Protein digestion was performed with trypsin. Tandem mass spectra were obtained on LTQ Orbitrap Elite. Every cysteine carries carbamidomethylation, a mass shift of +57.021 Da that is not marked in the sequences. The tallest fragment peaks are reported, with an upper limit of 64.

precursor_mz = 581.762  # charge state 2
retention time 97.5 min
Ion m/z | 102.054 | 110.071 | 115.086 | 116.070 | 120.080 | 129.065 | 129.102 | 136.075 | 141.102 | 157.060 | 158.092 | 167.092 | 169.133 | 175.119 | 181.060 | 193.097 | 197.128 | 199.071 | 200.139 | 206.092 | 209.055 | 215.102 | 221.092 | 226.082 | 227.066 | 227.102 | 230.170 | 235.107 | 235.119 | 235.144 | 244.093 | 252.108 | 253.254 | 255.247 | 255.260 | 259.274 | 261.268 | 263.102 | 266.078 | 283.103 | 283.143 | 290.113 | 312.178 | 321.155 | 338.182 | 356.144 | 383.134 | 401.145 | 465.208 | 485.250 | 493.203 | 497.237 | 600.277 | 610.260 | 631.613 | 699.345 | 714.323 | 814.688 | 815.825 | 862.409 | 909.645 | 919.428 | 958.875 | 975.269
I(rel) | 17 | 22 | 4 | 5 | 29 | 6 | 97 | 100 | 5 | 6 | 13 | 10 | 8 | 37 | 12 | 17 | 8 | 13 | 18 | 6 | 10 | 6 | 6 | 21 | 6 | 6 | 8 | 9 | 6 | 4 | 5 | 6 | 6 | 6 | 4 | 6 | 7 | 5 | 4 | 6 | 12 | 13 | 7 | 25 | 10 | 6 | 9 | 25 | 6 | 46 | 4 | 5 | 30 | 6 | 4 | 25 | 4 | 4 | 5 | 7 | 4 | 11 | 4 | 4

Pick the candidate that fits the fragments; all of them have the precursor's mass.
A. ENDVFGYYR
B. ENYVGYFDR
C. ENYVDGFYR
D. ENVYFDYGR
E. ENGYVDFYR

Answer: E

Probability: 99%
Identified fragments: 175.12 y1, 338.18 y2, 485.25 y3, 600.28 y4, 699.35 y5, 862.41 y6, 919.43 y7, 244.09 b2, 158.09 y1-NH3, 321.16 y2-NH3, 226.08 b2-H2O, 227.07 b2-NH3, 283.10 b3-H2O, 102.05 a1, 193.10 internal-GY-CO, 215.10 internal-VD, 221.09 internal-GY, 235.11 internal-DF-CO, 263.10 internal-DF, 120.08 F immonium, 136.08 Y immonium